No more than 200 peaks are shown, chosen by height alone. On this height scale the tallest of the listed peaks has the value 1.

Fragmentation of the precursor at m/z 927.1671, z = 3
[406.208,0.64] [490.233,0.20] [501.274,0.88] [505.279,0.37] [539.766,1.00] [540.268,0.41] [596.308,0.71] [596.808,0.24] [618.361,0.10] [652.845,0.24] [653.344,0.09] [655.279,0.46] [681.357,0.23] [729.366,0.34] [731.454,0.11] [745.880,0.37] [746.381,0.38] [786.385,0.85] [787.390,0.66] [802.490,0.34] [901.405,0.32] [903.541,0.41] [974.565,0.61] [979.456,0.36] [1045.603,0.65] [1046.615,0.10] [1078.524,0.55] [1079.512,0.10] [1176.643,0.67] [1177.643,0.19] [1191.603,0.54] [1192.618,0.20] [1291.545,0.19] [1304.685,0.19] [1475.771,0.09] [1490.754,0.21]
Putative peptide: HEYPQPVQVLLGELMAATALLVGAMK
Probability correct: 99%
Not ruled out: none found
Molecular formula: C126H207N31O35S2
Calculated mass: 2778.4812 Da
Precursor error: -0.6 ppm
Share of listed intensity explained: 72%
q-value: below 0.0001
Measured neutral mass: 2778.479 Da
Stretches of unproven order: H1-Q5, P6-Q8, A17-T18, G23-K26
Fragment ions: 539.766 (b9^2), 596.308 (b10^2), 1176.643 (y12), 1045.603 (y11), 406.208 (y4), 974.565 (y10), 1078.524 (b9), 1191.603 (b10), 655.279 (b5), 540.268 (b9^2 M+1), 746.381 (b13^2 M+1), 505.279 (y5), 745.880 (b13^2), 979.456 (b8), 802.490 (y8), 652.845 (b11^2), 596.808 (b10^2 M+1), 681.357 (b12^2), 1490.754 (b13), 490.233 (b8^2), 1304.685 (b11), 1177.643 (y12 M+1), 731.454 (y7), 618.361 (y6), 1046.615 (y11 M+1), 653.344 (b11^2 M+1), 1475.771 (y15)

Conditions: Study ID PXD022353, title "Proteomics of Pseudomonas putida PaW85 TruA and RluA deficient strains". The sample comes from Pseudomonas putida KT2440. Sample details: strain: PaW85 (KT2440 isogenic); material: whole cells; genotype: truA deletion; medium: M9 glucose + casamino acids; time: mid-log phase. The sample was digested using trypsin. These spectra were measured on LTQ Orbitrap XL.